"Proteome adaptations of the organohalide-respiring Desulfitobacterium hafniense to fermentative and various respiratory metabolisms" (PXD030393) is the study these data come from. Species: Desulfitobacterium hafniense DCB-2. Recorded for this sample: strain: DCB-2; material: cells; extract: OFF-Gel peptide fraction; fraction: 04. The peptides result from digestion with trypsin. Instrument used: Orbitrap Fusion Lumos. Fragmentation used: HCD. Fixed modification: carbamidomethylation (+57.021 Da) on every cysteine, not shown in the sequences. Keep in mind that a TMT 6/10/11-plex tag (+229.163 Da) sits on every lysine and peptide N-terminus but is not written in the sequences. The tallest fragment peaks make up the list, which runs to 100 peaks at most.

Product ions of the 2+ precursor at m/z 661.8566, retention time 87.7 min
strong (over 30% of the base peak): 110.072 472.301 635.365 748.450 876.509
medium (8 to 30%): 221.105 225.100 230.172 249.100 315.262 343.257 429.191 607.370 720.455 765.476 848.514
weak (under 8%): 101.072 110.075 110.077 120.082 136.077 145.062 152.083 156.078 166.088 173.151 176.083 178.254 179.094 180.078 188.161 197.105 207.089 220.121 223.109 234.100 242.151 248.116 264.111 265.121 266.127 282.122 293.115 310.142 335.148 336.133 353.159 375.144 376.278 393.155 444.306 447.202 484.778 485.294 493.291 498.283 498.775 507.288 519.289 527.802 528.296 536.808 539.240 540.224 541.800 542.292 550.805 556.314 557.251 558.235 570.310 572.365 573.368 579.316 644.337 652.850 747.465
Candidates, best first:
* IEYIQHSGF (99%)
Theoretical neutral mass: 1321.6869 Da
Mass error: +8.8 ppm
Matched intensity: 86%
Cleavages seen: 8 of 8
From protein: Hydrolase (Dhaf_4886, B8G0E4)
Position in protein: 12-20
Measured neutral mass: 1321.699 Da
Residues the ladder does not order: none
Annotated peaks: 101.072 imm. Q, 110.072 imm. H, 120.082 imm. F, 136.077 imm. Y, 145.062 internal SG, 166.088 y1, 197.105 internal HS-CO, 207.089 internal HS-H2O, 223.109 y2, 225.100 internal HS, 230.172 cleaved tag, 242.151 internal IQ, 264.111 internal HSG-H2O, 265.121 internal EY-CO, 266.127 internal QH, 282.122 internal HSG, 293.115 internal EY, 310.142 y3, 315.262 a1, 335.148 internal QHS-H2O, 343.257 b1, 353.159 internal QHS, 429.191 y4-H2O, 444.306 a2, 447.202 y4, 472.301 b2, 498.283 b6-H2O 2+, 498.775 b6-NH3 2+, 507.288 b6 2+, 541.800 b7-H2O 2+, 542.292 b7-NH3 2+, 550.805 b7 2+, 557.251 y5-H2O, 558.235 y5-NH3, 570.310 b8-H2O 2+, 579.316 b8 2+, 607.370 a3, 635.365 b3, 652.850 p-H2O 2+, 720.455 a4, 748.450 b4, 848.514 a5, 876.509 b5